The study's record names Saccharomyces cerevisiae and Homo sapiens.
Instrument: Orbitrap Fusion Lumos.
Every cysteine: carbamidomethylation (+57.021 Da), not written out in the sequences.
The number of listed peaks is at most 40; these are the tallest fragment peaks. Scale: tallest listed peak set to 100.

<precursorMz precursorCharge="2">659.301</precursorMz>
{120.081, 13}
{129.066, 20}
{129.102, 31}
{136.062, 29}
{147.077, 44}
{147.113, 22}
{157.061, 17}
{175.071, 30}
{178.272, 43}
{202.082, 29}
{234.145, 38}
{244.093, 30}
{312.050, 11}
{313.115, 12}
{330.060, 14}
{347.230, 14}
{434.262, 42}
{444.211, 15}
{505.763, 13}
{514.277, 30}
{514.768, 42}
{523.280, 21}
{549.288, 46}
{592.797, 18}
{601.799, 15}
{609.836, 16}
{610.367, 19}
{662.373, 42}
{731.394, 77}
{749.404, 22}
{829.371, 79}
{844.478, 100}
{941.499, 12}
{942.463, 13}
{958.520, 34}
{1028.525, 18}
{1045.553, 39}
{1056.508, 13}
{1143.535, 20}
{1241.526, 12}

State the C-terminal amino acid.
Lysine, symbol K.

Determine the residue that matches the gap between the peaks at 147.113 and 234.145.
Measured gap 87.032 versus residue mass 87.032: a match to serine (S).

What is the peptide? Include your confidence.
* SSSNLS(ph)LDSLSK (confidence 0.99)

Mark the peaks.
y1 = 147.113, y2 = 234.145, y3 = 347.230, y4 = 434.262, y5 = 549.288, y6 = 662.373, y7 = 829.371, y8 = 942.463, y9 = 1056.508, y10 = 1143.535, b2 = 175.071, y1-H2O = 129.102, y7-H3PO4 = 731.394, y8-H3PO4 = 844.478, y9-H3PO4 = 958.520, y10-H3PO4 = 1045.553, y10-H3PO4++ = 523.280, b2-H2O = 157.061, b3-H2O = 244.093, a2 = 147.077, int(SN) = 202.082

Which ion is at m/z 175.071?
Peak m/z 175.071 -> b2: the first 2 residues (SS), charge 1+.